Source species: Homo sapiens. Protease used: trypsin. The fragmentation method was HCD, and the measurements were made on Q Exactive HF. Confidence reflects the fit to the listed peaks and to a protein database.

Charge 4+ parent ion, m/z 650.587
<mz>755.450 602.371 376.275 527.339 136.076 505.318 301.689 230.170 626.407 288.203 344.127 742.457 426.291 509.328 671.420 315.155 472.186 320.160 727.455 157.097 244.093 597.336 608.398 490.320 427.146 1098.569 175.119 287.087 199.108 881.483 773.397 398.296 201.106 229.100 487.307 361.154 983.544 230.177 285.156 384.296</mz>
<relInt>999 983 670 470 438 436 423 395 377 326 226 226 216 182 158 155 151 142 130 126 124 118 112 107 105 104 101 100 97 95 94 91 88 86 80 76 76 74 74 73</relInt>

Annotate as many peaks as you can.
| m/z | ion |
|---|---|
| 376.275 | y1 +K[+229.1629] |
| 505.318 | y2 +E |
| 602.371 | y3 +P |
| 301.689 | y3(2+) |
| 426.291 | b2 +[+229.1629]-PV |
| 527.339 | b3 +T |
| 626.407 | b4 +V |
| 755.450 | b5 +E |
| 983.544 | b7 +PM |
| 1098.569 | b8 +D |
| 487.307 | y2-H2O |
| 509.328 | b3-H2O |
| 608.398 | b4-H2O |
| 398.296 | a2 |
| 727.455 | a5 |
| 201.106 | PM-CO internal |
| 229.100 | PM internal |
| 244.093 | DQ internal |
| 344.127 | PMD internal |
| 472.186 | PMDQ internal |
| 230.170 | tag ion |

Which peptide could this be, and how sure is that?
[+229.1629]-PVTVEPMDQLDDEEGLPEK[+229.1629], probability 0.99